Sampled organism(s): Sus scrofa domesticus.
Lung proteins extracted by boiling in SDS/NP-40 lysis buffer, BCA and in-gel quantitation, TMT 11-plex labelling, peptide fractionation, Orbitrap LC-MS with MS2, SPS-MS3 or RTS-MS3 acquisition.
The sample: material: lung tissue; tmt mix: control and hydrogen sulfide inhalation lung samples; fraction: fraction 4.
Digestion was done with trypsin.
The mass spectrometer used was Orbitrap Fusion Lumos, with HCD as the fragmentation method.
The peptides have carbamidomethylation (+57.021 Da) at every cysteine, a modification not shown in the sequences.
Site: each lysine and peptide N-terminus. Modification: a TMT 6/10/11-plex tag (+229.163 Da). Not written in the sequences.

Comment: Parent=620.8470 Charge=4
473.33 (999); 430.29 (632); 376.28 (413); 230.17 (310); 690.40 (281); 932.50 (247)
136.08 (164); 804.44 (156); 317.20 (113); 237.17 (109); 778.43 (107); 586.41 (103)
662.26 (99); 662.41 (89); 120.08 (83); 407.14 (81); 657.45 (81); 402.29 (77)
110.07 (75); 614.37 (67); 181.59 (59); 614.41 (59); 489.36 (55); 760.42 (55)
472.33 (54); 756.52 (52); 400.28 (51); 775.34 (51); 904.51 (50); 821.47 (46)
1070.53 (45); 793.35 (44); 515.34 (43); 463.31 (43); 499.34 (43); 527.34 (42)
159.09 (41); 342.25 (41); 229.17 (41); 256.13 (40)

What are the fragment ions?
- 473.33: y2
- 430.29: b2
- 376.28: y1
- 230.17: intact tag
- 690.40: b4
- 932.50: b6
- 136.08: imm Y
- 804.44: b5
- 317.20: b1
- 237.17: y2^2
- 586.41: y3
- 662.41: a4
- 657.45: y4
- 402.29: a2
- 756.52: y5
- 904.51: a6
- 499.34: a3
- 527.34: b3
- 256.13: internal PGT

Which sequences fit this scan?
SLPYNQPGTCYTLVALPK
Match confidence: 99%
Alternatives: none

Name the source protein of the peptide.
Coatomer subunit gamma (A0A8D0RMQ5), residues 753 to 770; it is shared, with other genes numbering 11.

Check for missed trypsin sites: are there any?
No.

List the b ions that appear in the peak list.
b1, b2, b3, b4, b5 and b6.